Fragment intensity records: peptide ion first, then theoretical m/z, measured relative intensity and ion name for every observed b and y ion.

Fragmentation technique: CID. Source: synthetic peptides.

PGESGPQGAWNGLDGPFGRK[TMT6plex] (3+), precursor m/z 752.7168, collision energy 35
	{266.692, 10} <y_2 2+>
	{284.124, 50} <b_3>
	{371.156, 30} <b_4>
	{376.276, 60} <y_1>
	{428.178, 30} <b_5>
	{445.774, 999} <y_6 2+>
	{503.288, 50} <y_7 2+>
	{532.377, 30} <y_2>
	{559.830, 30} <y_8 2+>
	{588.340, 120} <y_9 2+>
	{589.398, 20} <y_3>
	{645.362, 60} <y_10 2+>
	{653.289, 70} <b_7>
	{710.310, 100} <b_8>
	{736.467, 340} <y_4>
	{738.401, 150} <y_11 2+>
	{773.920, 90} <y_12 2+>
	{781.348, 20} <b_9>
	{802.431, 360} <y_13 2+>
	{833.519, 30} <y_5>
	{866.460, 60} <y_14 2+>
	{890.541, 110} <y_6>
	{914.986, 350} <y_15 2+>
	{940.937, 30} <b_19 2+>
	{943.497, 120} <y_16 2+>
	{967.427, 30} <b_10>
	{987.013, 190} <y_17 2+>
	{1005.568, 30} <y_7>
	{1051.534, 180} <y_18 2+>
	{1080.045, 30} <y_19 2+>
	{1081.470, 20} <b_11>
	{1251.575, 10} <b_13>
	{1366.602, 180} <b_14>

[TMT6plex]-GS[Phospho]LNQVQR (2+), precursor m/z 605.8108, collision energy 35
	{175.119, 100} <y_1>
	{287.192, 90} <b_1>
	{303.178, 210} <y_2>
	{322.677, 40} <y_5 2+>
	{379.219, 30} <y_6 2+>
	{402.246, 300} <y_3>
	{454.190, 300} <b_2>
	{462.719, 50} <y_7 2+>
	{530.305, 280} <y_4>
	{567.274, 999} <b_3>
	{644.347, 250} <y_5>
	{681.317, 210} <b_4>
	{757.432, 879} <y_6>
	{809.376, 290} <b_5>
	{908.444, 250} <b_6>
	{924.430, 30} <y_7>
	{1036.503, 240} <b_7>

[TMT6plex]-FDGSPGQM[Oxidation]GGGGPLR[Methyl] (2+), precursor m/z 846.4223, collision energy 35
	{377.239, 130} <b_1>
	{399.271, 20} <y_3>
	{456.293, 20} <y_4>
	{492.266, 999} <b_2>
	{513.314, 20} <y_5>
	{528.766, 20} <y_11 2+>
	{549.287, 90} <b_3>
	{570.336, 30} <y_6>
	{627.357, 80} <y_7>
	{636.319, 470} <b_4>
	{733.372, 20} <b_5>
	{774.393, 40} <y_8>
	{790.393, 70} <b_6>
	{902.451, 20} <y_9>
	{918.452, 140} <b_7>
	{959.473, 20} <y_10>
	{1056.526, 290} <y_11>
	{1065.487, 60} <b_8>
	{1122.509, 20} <b_9>
	{1143.557, 30} <y_12>
	{1179.530, 20} <b_10>
	{1200.579, 639} <y_13>
	{1236.552, 30} <b_11>
	{1293.573, 70} <b_12>
	{1315.606, 80} <y_14>
	{1503.710, 70} <b_14>

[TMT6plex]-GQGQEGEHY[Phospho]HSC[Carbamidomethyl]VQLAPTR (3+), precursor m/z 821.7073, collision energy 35
	{276.167, 20} <y_2>
	{287.192, 30} <b_1>
	{373.219, 509} <y_3>
	{415.250, 80} <b_2>
	{444.257, 450} <y_4>
	{472.272, 80} <b_3>
	{516.269, 20} <y_9 2+>
	{526.752, 659} <b_8 2+>
	{557.341, 310} <y_5>
	{584.798, 210} <y_10 2+>
	{600.330, 230} <b_4>
	{648.266, 799} <b_9 2+>
	{685.399, 490} <y_6>
	{706.313, 380} <y_11 2+>
	{716.796, 450} <b_10 2+>
	{729.373, 719} <b_5>
	{760.312, 190} <b_11 2+>
	{774.843, 879} <y_12 2+>
	{784.468, 430} <y_7>
	{786.394, 729} <b_6>
	{840.327, 80} <b_12 2+>
	{867.875, 380} <y_14 2+>
	{889.861, 330} <b_13 2+>
	{915.437, 799} <b_7>
	{932.396, 70} <y_15 2+>
	{944.498, 559} <y_8>
	{953.891, 539} <b_14 2+>
	{996.425, 250} <y_16 2+>
	{1010.433, 759} <b_15 2+>
	{1024.936, 130} <y_17 2+>
	{1031.530, 879} <y_9>
	{1045.951, 999} <b_16 2+>
	{1052.496, 320} <b_8>
	{1088.965, 30} <y_18 2+>
	{1145.001, 230} <b_18 2+>
	{1168.589, 729} <y_10>
	{1295.526, 150} <b_9>
	{1411.619, 110} <y_11>
	{1432.584, 20} <b_10>
	{1548.678, 10} <y_12>
	{1677.720, 10} <y_13>
	{1863.784, 10} <y_15>

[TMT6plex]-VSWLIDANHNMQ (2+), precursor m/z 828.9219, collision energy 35
	{329.239, 40} <b_1>
	{392.160, 10} <y_3>
	{416.271, 30} <b_2>
	{529.219, 50} <y_4>
	{602.350, 90} <b_3>
	{633.346, 190} <b_9 2+>
	{643.262, 30} <y_5>
	{690.367, 899} <b_10 2+>
	{714.299, 170} <y_6>
	{715.434, 220} <b_4>
	{755.887, 999} <b_11 2+>
	{942.410, 30} <y_8>
	{943.545, 330} <b_6>
	{1014.582, 100} <b_7>
	{1055.494, 20} <y_9>
	{1128.625, 170} <b_8>
	{1241.573, 10} <y_10>
	{1265.684, 70} <b_9>
	{1328.605, 30} <y_11>

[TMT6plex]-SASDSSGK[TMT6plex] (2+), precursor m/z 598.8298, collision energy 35
	{317.202, 55} <b_1>
	{361.698, 5} <y_5 2+>
	{376.276, 93} <y_1>
	{388.239, 104} <b_2>
	{433.297, 93} <y_2>
	{475.271, 93} <b_3>
	{520.329, 131} <y_3>
	{590.298, 999} <b_4>
	{607.361, 546} <y_4>
	{677.330, 33} <b_5>
	{722.388, 49} <y_5>
	{764.362, 44} <b_6>
	{809.420, 131} <y_6>
	{821.384, 22} <b_7>
	{880.457, 109} <y_7>

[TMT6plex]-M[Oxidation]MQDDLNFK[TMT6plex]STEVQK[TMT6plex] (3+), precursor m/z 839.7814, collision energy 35
	{603.403, 250} <y_3>
	{712.929, 250} <y_8 2+>
	{799.410, 250} <b_9 2+>
	{826.493, 999} <y_10 2+>
	{866.359, 250} <b_5>
	{884.006, 749} <y_11 2+>
	{920.525, 250} <y_6>
	{1071.534, 500} <b_14 2+>